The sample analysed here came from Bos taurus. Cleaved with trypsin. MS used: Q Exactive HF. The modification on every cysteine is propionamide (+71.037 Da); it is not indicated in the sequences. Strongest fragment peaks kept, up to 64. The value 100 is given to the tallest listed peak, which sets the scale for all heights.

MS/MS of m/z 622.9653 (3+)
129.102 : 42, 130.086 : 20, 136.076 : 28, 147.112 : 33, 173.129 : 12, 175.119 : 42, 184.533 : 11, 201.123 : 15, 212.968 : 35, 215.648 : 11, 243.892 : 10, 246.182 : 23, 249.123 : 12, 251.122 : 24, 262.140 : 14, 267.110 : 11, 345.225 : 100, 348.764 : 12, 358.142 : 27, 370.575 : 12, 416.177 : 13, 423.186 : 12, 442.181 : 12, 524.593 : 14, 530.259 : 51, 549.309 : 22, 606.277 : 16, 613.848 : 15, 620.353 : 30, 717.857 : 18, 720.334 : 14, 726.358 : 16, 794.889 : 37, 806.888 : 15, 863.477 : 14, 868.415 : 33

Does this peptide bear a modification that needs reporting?
No reportable modification.

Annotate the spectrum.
{"175.119": "y1", "251.122": "a2", "416.177": "b3", "530.259": "y13^3+", "549.309": "y4", "620.353": "y5", "717.857": "y12-NH3^2+", "726.358": "y12^2+", "794.889": "y13^2+", "863.477": "y7", "868.415": "y14^2+"}

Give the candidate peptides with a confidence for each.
{"MFHEETQTDKALFNR": "99%"}